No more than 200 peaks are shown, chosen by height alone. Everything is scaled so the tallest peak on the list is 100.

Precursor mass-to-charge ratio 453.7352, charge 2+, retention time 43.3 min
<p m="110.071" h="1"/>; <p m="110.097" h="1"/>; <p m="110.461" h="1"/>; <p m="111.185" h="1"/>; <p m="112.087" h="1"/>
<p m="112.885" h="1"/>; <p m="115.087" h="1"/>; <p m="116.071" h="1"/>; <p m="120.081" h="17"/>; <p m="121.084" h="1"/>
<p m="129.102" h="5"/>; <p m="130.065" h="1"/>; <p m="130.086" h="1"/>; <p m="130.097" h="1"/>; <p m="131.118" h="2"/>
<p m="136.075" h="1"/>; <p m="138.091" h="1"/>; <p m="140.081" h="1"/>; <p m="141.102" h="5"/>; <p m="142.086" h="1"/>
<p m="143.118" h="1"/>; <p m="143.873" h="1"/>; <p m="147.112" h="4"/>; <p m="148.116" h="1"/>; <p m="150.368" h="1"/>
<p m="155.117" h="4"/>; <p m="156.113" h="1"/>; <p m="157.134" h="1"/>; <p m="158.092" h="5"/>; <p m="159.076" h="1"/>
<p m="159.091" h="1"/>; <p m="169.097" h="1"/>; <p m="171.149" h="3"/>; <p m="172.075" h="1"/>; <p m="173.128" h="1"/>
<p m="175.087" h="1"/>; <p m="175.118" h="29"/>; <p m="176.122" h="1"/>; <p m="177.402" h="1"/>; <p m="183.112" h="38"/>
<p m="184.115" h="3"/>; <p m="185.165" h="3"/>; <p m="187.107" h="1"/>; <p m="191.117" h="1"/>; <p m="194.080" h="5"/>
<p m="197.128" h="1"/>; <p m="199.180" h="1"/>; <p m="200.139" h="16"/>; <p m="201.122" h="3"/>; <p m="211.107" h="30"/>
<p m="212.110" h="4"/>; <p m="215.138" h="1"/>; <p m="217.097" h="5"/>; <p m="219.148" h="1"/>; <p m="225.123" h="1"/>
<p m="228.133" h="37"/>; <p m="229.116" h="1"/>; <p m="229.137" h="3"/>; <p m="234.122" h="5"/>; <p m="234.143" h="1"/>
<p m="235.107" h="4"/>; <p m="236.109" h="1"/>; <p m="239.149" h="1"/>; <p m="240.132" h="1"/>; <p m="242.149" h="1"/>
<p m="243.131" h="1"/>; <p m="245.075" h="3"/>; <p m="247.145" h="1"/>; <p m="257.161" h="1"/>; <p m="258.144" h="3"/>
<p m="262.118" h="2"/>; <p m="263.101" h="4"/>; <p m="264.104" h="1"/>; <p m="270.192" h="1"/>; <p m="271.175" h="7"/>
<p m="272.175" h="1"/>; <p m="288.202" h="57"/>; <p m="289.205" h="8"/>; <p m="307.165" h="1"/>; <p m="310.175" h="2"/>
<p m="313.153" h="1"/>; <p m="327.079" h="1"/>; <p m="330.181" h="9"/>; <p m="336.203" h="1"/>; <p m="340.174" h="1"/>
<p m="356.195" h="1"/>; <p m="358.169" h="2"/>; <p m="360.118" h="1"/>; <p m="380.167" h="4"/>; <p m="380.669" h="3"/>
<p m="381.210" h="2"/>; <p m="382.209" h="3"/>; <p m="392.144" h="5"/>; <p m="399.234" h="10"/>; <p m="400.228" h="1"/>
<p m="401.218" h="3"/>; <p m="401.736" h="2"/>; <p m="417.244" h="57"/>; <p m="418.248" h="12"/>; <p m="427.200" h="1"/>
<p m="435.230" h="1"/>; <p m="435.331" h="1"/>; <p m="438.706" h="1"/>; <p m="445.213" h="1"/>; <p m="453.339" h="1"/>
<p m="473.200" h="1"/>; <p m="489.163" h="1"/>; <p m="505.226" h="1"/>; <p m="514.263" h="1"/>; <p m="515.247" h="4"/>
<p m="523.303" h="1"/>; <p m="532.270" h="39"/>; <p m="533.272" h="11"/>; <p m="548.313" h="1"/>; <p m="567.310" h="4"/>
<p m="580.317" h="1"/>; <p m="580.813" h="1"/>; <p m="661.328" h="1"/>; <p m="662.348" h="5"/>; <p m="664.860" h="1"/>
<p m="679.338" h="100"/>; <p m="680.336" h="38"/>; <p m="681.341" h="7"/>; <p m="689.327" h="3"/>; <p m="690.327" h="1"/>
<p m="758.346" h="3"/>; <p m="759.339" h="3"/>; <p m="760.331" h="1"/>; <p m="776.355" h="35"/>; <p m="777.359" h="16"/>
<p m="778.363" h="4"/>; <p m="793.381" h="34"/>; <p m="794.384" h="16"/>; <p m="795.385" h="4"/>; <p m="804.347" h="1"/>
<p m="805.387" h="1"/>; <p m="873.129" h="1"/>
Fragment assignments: 175.12 (y1) | 288.20 (y2) | 417.24 (y3) | 532.27 (y4) | 679.34 (y5) | 340.17 (y5^2) | 793.38 (y6) | 228.13 (b2) | 158.09 (y1-17) | 270.19 (y2-18) | 271.18 (y2-17) | 399.23 (y3-18) | 514.26 (y4-18) | 515.25 (y4-17) | 661.33 (y5-18) | 776.36 (y6-17) | 211.11 (b2-17) | 473.20 (b4-17) | 200.14 (a2) | 215.14 (internal EL-28) | 225.12 (internal EL-18) | 234.12 (internal NF-28) | 235.11 (internal FD-28) | 243.13 (internal EL) | 245.08 (internal DE) | 262.12 (internal NF) | 263.10 (internal FD) | 392.14 (internal FDE) | 505.23 (internal FDEL) | 112.09 (imm(R-17)) | 120.08 (imm(F)) | 121.08 (imm(F) M+1) | 176.12 (y1 M+1) | 212.11 (b2-17 M+1) | 229.14 (b2 M+1) | 236.11 (internal FD-28 M+1) | 264.10 (internal FD M+1) | 289.21 (y2 M+1) | 418.25 (y3 M+1) | 533.27 (y4 M+1) | 680.34 (y5 M+1) | 681.34 (y5 M+2) | 777.36 (y6-17 M+1) | 778.36 (y6-17 M+2) | 794.38 (y6 M+1) | 795.39 (y6 M+2)
Proposed peptide: LNFDELR, 99%
Intensity explained: 77%; From protein: Polycystin-2 (PKD2, Q13563); Protein positions: 736-742; Neutral mass: 905.456 Da

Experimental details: Sample: Homo sapiens. Proteins were subjected to digestion with trypsin. These are HCD spectra.